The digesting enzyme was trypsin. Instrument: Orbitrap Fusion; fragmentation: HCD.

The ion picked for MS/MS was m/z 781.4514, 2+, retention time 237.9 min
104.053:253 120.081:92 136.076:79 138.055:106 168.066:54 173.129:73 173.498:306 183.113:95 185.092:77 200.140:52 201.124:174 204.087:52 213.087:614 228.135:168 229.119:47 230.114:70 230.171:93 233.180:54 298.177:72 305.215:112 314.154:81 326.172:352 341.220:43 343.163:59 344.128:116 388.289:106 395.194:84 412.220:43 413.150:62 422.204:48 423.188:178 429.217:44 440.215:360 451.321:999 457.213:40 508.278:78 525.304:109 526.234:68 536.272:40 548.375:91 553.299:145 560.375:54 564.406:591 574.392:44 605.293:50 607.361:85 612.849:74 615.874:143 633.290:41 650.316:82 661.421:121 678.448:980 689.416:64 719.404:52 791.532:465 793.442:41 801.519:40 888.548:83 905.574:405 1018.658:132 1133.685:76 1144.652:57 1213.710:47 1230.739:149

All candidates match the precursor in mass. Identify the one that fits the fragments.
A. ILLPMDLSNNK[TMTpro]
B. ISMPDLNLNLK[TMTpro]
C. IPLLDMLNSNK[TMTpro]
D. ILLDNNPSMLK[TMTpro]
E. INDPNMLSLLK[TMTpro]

B fits best. Matching the b and y ions to the spectrum gives 1 for A, 11 for B, 1 for C, 2 for D and 5 for E.

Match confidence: 0.99
Peak annotations:
* 104.053 = immonium M
* 173.129 = a(2)
* 183.113 = b(2)-H2O
* 185.092 = int. PD-CO
* 200.140 = int. LN-CO
* 201.124 = b(2)
* 213.087 = int. PD
* 228.135 = int. LN
* 229.119 = int. DL
* 305.215 = tag ion
* 314.154 = b(3)-H2O
* 326.172 = int. PDL
* 341.220 = int. LNL
* 343.163 = int. DLN
* 344.128 = int. MPD
* 429.217 = b(4)
* 440.215 = int. PDLN
* 451.321 = y(1)
* 457.213 = int. MPDL
* 526.234 = b(5)-H2O
* 553.299 = int. PDLNL
* 564.406 = y(2)
* 607.361 = y(8)-NH3²⁺
* 615.874 = y(8)²⁺
* 661.421 = y(3)-NH3
* 678.448 = y(3)
* 791.532 = y(4)
* 888.548 = y(5)-NH3
* 905.574 = y(5)
* 1018.658 = y(6)
* 1133.685 = y(7)
* 1213.710 = y(8)-NH3
* 1230.739 = y(8)